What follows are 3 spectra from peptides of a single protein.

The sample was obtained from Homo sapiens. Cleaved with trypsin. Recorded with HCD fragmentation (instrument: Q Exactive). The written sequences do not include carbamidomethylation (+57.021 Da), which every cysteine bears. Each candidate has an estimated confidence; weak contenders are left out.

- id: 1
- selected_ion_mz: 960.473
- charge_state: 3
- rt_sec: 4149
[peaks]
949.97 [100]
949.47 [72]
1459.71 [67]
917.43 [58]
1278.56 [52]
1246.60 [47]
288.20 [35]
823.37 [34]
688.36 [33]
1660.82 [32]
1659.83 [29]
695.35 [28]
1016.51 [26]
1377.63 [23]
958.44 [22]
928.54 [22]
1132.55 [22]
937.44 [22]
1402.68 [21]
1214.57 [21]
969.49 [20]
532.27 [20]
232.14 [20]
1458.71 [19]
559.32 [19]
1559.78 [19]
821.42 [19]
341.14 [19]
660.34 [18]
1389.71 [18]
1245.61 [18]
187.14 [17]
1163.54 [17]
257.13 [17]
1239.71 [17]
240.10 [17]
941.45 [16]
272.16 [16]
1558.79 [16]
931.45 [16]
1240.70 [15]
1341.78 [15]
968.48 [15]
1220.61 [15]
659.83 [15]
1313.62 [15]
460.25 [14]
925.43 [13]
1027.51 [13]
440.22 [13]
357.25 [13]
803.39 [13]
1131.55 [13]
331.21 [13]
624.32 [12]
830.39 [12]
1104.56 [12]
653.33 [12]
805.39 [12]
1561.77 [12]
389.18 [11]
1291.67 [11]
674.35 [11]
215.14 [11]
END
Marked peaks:
a2	187.14
b2	215.14
b3	272.16
y2	288.20
y4	532.27
b11 2+	624.32
b12 2+	659.83
b12 2+ isotope	660.34
y6	688.36
b13 2+	695.35
y7	803.39
y8	917.43
y9	1016.51
b10	1104.56
y10	1163.54
y11-CH4SO	1214.57
y11	1278.56
y12	1377.63
b13	1389.71
y14	1561.77
Proposed peptide: TLGLYGKDQQE(+14.02)AALVDM(+15.99)VNDGVEDLR
Match confidence: 0.85
Also possible: none found

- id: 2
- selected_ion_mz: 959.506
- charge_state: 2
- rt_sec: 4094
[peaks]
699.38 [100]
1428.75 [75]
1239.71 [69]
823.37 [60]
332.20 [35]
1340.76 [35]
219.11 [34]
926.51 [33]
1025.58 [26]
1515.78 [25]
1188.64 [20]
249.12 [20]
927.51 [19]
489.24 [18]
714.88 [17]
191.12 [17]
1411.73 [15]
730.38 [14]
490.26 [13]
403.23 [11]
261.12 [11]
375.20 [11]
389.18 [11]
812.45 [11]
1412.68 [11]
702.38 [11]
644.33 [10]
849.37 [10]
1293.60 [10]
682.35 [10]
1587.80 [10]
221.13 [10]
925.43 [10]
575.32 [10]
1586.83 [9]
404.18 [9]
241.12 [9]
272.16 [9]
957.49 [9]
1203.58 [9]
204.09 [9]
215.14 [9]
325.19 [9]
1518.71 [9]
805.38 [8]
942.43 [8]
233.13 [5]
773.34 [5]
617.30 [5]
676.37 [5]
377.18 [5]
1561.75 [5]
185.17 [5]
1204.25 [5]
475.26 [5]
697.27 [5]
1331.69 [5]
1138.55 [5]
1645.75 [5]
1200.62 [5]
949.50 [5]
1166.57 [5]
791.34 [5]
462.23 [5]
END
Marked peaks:
a2	191.12
b2	219.11
int PE(+14.02)	241.12
int LAS	272.16
int NLP	325.19
b3	332.20
y4	375.20
int YVN	377.18
b4	403.23
int PE(+14.02)Y	404.18
y5	489.24
b5	490.26
y7-NH3	682.35
y7	699.38
a7	702.38
y13 2+	714.88
b7	730.38
y9	926.51
y10	1025.58
y11	1188.64
y12	1331.69
y13-NH3	1411.73
y13	1428.75
y14	1515.78
y15	1586.83
Proposed peptide: AFLASPE(+14.02)YVNLPINGNGK
Match confidence: 0.90
Also possible: none found

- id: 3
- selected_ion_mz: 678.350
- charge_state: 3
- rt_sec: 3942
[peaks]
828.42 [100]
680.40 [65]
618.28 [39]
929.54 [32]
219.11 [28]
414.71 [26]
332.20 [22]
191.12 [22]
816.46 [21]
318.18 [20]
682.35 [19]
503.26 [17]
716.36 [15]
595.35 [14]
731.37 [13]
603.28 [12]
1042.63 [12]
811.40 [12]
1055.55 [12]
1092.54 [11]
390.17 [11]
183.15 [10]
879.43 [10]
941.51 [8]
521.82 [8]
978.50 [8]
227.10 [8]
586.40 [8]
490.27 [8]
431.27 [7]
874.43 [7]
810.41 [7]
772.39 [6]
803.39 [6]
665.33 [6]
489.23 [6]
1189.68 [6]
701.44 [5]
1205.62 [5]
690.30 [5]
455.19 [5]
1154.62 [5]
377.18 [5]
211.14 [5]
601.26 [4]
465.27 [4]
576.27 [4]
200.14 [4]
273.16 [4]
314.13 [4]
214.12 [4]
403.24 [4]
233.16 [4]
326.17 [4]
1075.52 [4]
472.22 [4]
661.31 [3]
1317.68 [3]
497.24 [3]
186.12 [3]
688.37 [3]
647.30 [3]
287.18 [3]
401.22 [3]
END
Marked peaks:
int LP-CO	183.15
int GK	186.12
a2	191.12
int LP	211.14
int VN	214.12
b2	219.11
int PE	227.10
int SPE	314.13
int PIN(+0.98)	326.17
b3	332.20
int YVN	377.18
int PEY	390.17
b4	403.24
y8 2+	414.71
int PEYV	489.23
b5	490.27
int PIN(+0.98)GN	497.24
y5	503.26
y6-NH3	601.26
int PEYVN	603.28
y6	618.28
a7	688.37
b7	716.36
y7	731.37
y14 2+	772.39
y8-NH3	811.40
y8	828.42
b8	879.43
y9	941.51
b9	978.50
y10	1055.55
b10-NH3	1075.52
b10	1092.54
y11	1154.62
b11	1205.62
y12	1317.68
Proposed peptide: AFLASPEYVNLPIN(+0.98)GNGKQ
Match confidence: 0.95
Also possible: none found

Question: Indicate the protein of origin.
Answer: Glutathione S-transferase P (GSTP1, P09211).

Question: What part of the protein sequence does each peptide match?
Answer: TLGLYGKDQQEAALVDMVNDGVEDLR (76-101), AFLASPEYVNLPINGNGK (192-209), AFLASPEYVNLPINGNGKQ (192-210).

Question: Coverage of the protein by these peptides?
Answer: The sequence coverage is 45 of 210 residues, equal to 21%.